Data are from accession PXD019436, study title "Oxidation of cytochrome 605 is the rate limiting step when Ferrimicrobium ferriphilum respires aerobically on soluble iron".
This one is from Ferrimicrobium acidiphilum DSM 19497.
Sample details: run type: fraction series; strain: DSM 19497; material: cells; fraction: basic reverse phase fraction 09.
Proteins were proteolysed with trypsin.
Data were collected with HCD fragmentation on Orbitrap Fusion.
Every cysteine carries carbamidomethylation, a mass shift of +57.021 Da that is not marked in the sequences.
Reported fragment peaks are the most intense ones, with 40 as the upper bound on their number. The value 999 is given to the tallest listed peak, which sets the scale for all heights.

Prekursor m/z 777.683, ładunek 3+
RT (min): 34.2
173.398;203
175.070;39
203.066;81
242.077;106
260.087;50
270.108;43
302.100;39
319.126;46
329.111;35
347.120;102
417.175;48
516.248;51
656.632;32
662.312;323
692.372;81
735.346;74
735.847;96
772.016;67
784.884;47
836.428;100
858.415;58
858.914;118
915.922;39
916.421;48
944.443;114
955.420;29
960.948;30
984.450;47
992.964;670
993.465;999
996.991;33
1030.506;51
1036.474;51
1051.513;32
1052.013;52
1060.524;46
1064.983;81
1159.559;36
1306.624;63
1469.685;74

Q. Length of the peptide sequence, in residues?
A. Length: 22 residues.

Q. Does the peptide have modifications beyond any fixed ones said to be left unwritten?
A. Yes, modified as follows: deamidation on Q12.

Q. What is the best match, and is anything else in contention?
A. DSGSPGDFVYFQ[+0.9840]GHGSPGIYSR
Assignment confidence: 98%

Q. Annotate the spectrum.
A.
mz,ion
692.372,y6
836.428,y8 +GS
1030.506,y10 +GH
1159.559,y11 +Q[+0.9840]
1306.624,y12 +F
1469.685,y13 +Y
735.346,y13²⁺
784.884,y14²⁺ +V
858.415,y15²⁺ +F
915.922,y16²⁺ +D
944.443,y17²⁺ +G
992.964,y18²⁺ +P
1036.474,y19²⁺ +S
1064.983,y20²⁺ +G
203.066,b2 +DS
260.087,b3 +G
347.120,b4 +S
984.450,y18-NH3²⁺
242.077,b3-H2O
329.111,b4-H2O
175.070,a2
319.126,a4
772.016,prec-NH3³⁺
270.108,internal PGD
417.175,internal PGDF
516.248,internal PGDFV
735.847,y13²⁺ M+1
858.914,y15²⁺ M+1
916.421,y16²⁺ M+1
993.465,y18²⁺ M+1